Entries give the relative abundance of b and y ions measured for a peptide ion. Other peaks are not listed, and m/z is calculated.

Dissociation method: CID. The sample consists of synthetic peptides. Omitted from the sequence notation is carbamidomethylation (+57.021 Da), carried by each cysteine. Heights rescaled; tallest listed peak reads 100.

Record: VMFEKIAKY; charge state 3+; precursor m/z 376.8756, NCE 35
182.081 2 y1
231.116 8 b2
247.652 2 y4^2+
449.755 100 y7^2+
515.276 34 y8^2+

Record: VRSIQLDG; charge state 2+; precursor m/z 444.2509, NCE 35
191.066 15 y2
228.650 10 b4^2+
256.177 4 b2
292.679 2 b5^2+
304.150 12 y3
349.221 11 b6^2+
406.735 100 b7^2+
432.209 14 y4
456.293 7 b4
584.352 32 b5
632.325 2 y6
697.436 34 b6

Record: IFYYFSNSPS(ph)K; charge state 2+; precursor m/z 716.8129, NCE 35
261.160 51 b2
306.623 3 y5^2+
314.111 7 y2
411.164 20 y3
423.673 3 y7^2+
424.223 33 b3
498.196 23 y4
505.205 1 y8^2+
586.737 75 y9^2+
587.286 17 b4
612.239 7 y5
660.271 49 y10^2+
699.271 100 y6
734.355 16 b5
821.387 4 b6
846.339 60 y7
935.430 12 b7
1009.403 50 y8
1022.462 13 b8
1119.515 1 b9
1172.466 94 y9
1286.513 6 b10

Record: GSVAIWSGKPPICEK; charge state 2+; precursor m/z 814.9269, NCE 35
276.155 2 y2
315.166 8 b4
428.250 5 b5
436.186 8 y3
508.266 2 y9^2+
540.795 1 b11^2+
549.270 2 y4
597.338 3 b12^2+
601.305 15 y10^2+
614.330 9 b6
646.323 5 y5
657.847 11 y11^2+
693.366 11 y12^2+
701.362 10 b7
742.900 4 y13^2+
743.376 100 y6
758.383 4 b8
786.416 10 y14^2+
871.471 9 y7
886.478 13 b9
928.492 33 y8
983.531 3 b10
1015.524 49 y9
1193.668 10 b12
1201.603 57 y10
1314.688 11 y11
1353.698 4 b13
1385.725 2 y12
1482.741 4 b14

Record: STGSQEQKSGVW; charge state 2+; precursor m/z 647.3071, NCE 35
205.097 17 y1
304.166 5 y2
333.140 2 b4
361.187 1 y3
448.219 8 y4
461.199 4 b5
481.241 2 y8^2+
495.728 4 b10^2+
524.757 2 y9^2+
545.262 40 b11^2+
553.267 14 y10^2+
576.314 18 y5
590.242 9 b6
603.791 3 y11^2+
704.373 12 y6
718.300 9 b7
833.415 14 y7
846.395 16 b8
933.427 7 b9
961.474 9 y8
990.449 16 b10
1048.506 2 y9
1089.517 100 b11
1105.527 5 y10

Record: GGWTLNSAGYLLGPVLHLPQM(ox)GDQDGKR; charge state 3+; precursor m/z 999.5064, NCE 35
360.235 7 y3
402.177 3 b4
515.261 5 b5
525.735 3 y9^2+
574.262 17 y10^2+
603.321 11 y5
629.304 2 b6
630.804 3 y11^2+
699.333 13 y12^2+
716.336 3 b7
718.348 1 y6
755.875 4 y13^2+
775.369 5 y7
787.373 5 b8
805.409 3 y14^2+
844.395 6 b9
853.936 25 y15^2+
868.960 4 b17^2+
882.446 100 y16^2+
922.405 6 y8
925.502 9 b18^2+
938.989 26 y17^2+
974.028 11 b19^2+
1007.458 3 b10
1038.057 3 b20^2+
1050.463 5 y9
1077.062 27 y19^2+
1105.573 82 y20^2+
1111.575 5 b21^2+
1120.542 4 b11
1141.092 48 y21^2+
1147.516 15 y10
1184.608 43 y22^2+
1197.599 12 b23^2+
1233.626 22 b12
1241.629 71 y23^2+
1260.600 5 y11
1261.628 8 b24^2+
1290.648 13 b13
1298.171 9 y24^2+
1319.142 3 b25^2+
1347.653 2 b26^2+
1348.695 12 y25^2+
1387.700 2 b14
1397.659 4 y12
1411.700 5 b27^2+
1486.769 1 b15
1510.743 1 y13
1736.912 1 b17
1849.996 4 b18

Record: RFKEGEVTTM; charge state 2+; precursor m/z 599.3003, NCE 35
251.106 36 y2
304.177 8 b2
309.672 2 b5^2+
352.154 12 y3
374.193 8 b6^2+
423.727 25 b7^2+
432.272 24 b3
447.715 1 y8^2+
451.222 19 y4
474.251 45 b8^2+
521.250 3 y9^2+
524.775 64 b9^2+
561.314 24 b4
580.265 7 y5
618.336 8 b5
637.286 3 y6
747.378 45 b6
766.329 3 y7
846.447 100 b7
894.424 3 y8
947.495 33 b8
1041.492 4 y9
1048.542 3 b9

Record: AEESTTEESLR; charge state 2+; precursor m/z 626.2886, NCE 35
201.087 5 b2
288.203 14 y2
317.164 2 y5^2+
330.130 11 b3
367.688 2 y6^2+
375.235 45 y3
417.162 3 b4
418.211 3 y7^2+
461.727 14 y8^2+
504.278 68 y4
518.209 12 b5
526.249 31 y9^2+
590.770 48 y10^2+
633.320 44 y5
734.368 100 y6
748.300 3 b7
835.416 56 y7
877.342 5 b8
922.448 64 y8
964.374 5 b9
1051.490 17 y9
1077.458 6 b10